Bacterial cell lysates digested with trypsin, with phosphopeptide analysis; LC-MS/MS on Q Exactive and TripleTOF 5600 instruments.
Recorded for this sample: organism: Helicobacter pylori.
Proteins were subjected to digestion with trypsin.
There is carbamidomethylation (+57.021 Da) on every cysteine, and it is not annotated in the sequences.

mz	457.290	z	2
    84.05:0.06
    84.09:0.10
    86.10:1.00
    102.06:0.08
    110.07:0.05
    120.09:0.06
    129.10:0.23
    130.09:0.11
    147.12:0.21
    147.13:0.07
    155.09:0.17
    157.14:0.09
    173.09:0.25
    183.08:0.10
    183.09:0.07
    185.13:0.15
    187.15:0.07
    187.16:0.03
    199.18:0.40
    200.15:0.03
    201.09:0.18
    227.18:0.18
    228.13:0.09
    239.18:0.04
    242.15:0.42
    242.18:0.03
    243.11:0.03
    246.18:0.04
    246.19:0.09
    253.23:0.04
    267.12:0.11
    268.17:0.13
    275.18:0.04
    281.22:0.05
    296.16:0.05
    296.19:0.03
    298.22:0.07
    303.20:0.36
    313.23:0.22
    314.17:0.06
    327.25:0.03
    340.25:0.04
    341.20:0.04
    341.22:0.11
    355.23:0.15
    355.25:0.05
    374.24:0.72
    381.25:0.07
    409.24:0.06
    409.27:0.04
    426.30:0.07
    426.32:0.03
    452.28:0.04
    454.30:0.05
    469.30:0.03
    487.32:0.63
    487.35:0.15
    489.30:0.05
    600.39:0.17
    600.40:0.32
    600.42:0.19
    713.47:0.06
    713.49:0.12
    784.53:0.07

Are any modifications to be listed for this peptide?
The answer is no.

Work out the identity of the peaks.
- 129.10: y1-H2O
- 130.09: y1-NH3
- 147.12: y1
- 173.09: a2
- 183.08: b2-H2O
- 201.09: b2
- 228.13: internal-AGV
- 242.15: internal-LAG
- 246.18: y2
- 296.16: b3-H2O
- 303.20: y3
- 314.17: b3
- 341.22: internal-LAGV
- 355.23: internal-ILAG
- 374.24: y4
- 409.24: b4-H2O
- 487.32: y5
- 600.40: y6
- 713.49: y7
- 784.53: y8

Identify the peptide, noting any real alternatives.
EAIILAGVK
Estimated probability: 0.99

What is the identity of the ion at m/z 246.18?
Identity of m/z 246.18: y2 - the last 2 residues (VK), charge 1+.

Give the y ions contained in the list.
y1, y2, y3, y4, y5, y6, y7 and y8.